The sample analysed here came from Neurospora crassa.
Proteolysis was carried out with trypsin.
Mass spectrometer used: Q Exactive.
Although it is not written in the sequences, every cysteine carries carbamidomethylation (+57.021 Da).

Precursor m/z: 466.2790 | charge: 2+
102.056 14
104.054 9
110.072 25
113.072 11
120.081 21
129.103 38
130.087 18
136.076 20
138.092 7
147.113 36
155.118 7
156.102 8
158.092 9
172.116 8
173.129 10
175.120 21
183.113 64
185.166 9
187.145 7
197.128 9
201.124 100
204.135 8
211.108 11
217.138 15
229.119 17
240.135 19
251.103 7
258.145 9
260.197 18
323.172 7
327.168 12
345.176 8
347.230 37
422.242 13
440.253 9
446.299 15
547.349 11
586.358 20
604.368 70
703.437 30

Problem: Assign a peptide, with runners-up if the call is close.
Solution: EVVGTVSLK (confidence 99%)

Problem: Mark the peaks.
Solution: 201.124: a2 | 604.368: y6 | 129.103: y1-H2O | 347.230: y3 | 147.113: y1 | 703.437: y7 | 586.358: y6-H2O | 240.135: internal VGT-H2O | 260.197: y2 | 130.087: y1-NH3 | 229.119: b2 | 446.299: y4 | 102.056: a1 | 211.108: b2-H2O | 547.349: y5 | 258.145: internal VGT | 345.176: internal GTVS

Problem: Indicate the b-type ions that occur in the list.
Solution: b2.

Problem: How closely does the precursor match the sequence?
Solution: Expected m/z 466.2766; deviation +5.2 ppm.

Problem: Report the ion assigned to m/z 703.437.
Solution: m/z 703.437 = y7; the last 7 residues (VGTVSLK), charge 1+.